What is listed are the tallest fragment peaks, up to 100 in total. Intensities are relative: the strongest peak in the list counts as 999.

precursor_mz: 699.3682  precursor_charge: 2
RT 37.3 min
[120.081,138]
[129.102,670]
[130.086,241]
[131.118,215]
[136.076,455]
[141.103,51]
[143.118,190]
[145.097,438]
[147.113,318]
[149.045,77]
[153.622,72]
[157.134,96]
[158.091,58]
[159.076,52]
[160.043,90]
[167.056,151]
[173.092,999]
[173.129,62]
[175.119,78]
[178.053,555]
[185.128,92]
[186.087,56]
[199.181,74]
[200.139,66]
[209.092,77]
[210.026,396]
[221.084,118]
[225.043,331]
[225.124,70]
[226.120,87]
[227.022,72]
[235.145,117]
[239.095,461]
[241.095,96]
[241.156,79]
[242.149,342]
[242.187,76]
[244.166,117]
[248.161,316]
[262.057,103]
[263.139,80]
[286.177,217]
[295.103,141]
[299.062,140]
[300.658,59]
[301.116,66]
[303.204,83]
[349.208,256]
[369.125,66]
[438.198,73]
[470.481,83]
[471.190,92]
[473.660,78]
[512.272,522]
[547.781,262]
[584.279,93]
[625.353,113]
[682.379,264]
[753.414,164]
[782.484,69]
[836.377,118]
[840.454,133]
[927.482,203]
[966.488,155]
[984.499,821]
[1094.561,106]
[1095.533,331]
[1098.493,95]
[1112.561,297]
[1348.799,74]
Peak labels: y1-H2O (129.102), y1-NH3 (130.086), imm Y (136.076), a2 (145.097), y1 (147.113), internal-AI-CO (157.134), internal-QG-CO (158.091), internal-SA (159.076), b2 (173.092), internal-AI (185.128), internal-QG (186.087), internal-IQ (242.149), y2 (248.161), b3 (286.177), y3 (349.208), y4 (512.272), y11-H2O++ (547.781), y5 (625.353), y6 (682.379), y7 (753.414), y8 (840.454), y9 (927.482), y10-H2O (966.488), y10 (984.499), y11-H2O (1094.561), y11-NH3 (1095.533), y11 (1112.561)
Peptide call: TAIQGSSAGIYTTK
ID confidence: 99%
Lower-ranked matches: nothing close
Modified residues: none
Chemical formula: C60H100N16O22
Theoretical neutral mass: 1396.7198 Da
Mass error: +1.5 ppm
Explained intensity: 60%
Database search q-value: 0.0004
Observed mass: 1396.722 Da

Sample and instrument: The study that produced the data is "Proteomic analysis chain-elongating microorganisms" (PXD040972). The sample: organism: Clostridium kluyveri-dominated enrichment culture; material: cell pellet; medium: mineral medium. Proteolysis: trypsin. MS instrument: Q Exactive | fragmentation: HCD.